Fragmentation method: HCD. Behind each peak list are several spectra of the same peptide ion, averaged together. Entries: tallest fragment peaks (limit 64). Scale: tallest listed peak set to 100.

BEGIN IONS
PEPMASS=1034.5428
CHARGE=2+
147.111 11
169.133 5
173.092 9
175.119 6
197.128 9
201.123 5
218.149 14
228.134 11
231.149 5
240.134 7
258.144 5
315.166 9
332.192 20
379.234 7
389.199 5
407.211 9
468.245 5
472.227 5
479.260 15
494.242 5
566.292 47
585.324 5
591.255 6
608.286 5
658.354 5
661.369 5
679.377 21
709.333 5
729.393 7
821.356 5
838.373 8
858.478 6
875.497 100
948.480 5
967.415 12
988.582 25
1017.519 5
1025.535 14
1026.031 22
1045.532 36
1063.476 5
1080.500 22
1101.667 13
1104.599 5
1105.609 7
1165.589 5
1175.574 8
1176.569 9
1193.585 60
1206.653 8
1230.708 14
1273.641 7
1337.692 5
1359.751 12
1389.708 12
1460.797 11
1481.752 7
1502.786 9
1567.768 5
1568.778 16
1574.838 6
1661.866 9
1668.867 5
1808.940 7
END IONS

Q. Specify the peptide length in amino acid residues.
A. A total of 18 residues.

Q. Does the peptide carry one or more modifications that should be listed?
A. No modification to report.

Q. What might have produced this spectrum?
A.
1. KMFSNTEELLPVISFNAK (prob. 0.99)

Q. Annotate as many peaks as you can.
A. y8 (875.497); b10 (1193.585); y5 (566.292); y9 (988.582); precursor-NH3^2+ (1026.031); b9 (1080.500); y6 (679.377); y3 (332.192); y4 (479.260); y11 (1230.708); precursor-H2O^2+ (1025.535); y2 (218.149); y10 (1101.667); b12 (1389.708); y12 (1359.751); b8 (967.415); y1 (147.111); y13 (1460.797); b13 (1502.786); y3-NH3 (315.166); y15 (1661.866); b3 (407.211); b10-H2O M+1 (1176.569); internal PV (197.128); b7 (838.373); b10-H2O (1175.574); y16 (1808.940); y8-NH3 (858.478); b5-NH3 (591.255); y14 (1574.838); a10 (1165.589); y2-NH3 (201.123); b7-NH3 (821.356); internal PV-CO (169.133); b3-H2O (389.199); b6 (709.333); b4 (494.242); b9-NH3 (1063.476); b5 (608.286); internal PVISFN (658.354); y6-H2O (661.369)

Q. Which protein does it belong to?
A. Serine/threonine kinase YeaG (yeaG, P0ACY3), residues 587 to 604.

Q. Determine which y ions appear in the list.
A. y1, y2, y3, y4, y5, y6, y8, y9, y10, y11, y12, y13, y14, y15 and y16.